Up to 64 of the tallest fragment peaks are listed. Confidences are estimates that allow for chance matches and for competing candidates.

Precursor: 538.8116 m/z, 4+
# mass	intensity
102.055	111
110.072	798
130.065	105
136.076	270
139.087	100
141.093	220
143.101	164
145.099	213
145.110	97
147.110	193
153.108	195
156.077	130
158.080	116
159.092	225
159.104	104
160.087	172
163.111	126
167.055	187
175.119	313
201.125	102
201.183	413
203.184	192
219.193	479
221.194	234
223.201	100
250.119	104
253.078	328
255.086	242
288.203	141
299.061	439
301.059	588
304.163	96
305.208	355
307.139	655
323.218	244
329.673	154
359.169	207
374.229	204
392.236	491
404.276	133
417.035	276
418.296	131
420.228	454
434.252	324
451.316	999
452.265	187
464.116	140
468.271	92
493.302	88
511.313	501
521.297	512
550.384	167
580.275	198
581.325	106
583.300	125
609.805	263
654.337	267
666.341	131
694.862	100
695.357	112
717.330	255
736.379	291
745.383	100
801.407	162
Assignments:
mz,ion
102.055,Imm-E
110.072,Imm-H
434.252,b1
451.316,y1
550.384,y2
581.325,b2
609.805,b8^2+
666.341,b9^2+
694.862,b10^2+
736.379,b11-H2O^2+
745.383,b11^2+
Rank 1: (itraq8)-EFESQGVHLGTIVK(itraq8) (prob. 99%)
Formula: C83[13C]14H158N24[15N]2O28 | Calculated monoisotopic mass: 2151.2149 Da | Mass error: +1.1 ppm | Bonds covered: 8 of 13 | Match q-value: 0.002 | Precursor neutral mass: 2151.217 Da

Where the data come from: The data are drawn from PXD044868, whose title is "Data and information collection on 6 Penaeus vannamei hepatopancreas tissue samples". The sample was obtained from Penaeus vannamei. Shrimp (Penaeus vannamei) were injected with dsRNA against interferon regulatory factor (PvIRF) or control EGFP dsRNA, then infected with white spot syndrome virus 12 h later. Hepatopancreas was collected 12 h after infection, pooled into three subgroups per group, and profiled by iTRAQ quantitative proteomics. Experimental condition: material: hepatopancreas; treatment: white spot syndrome virus infection; time: 12 h post infection. Peptides were generated by digestion with trypsin. These spectra were measured on Q Exactive HF.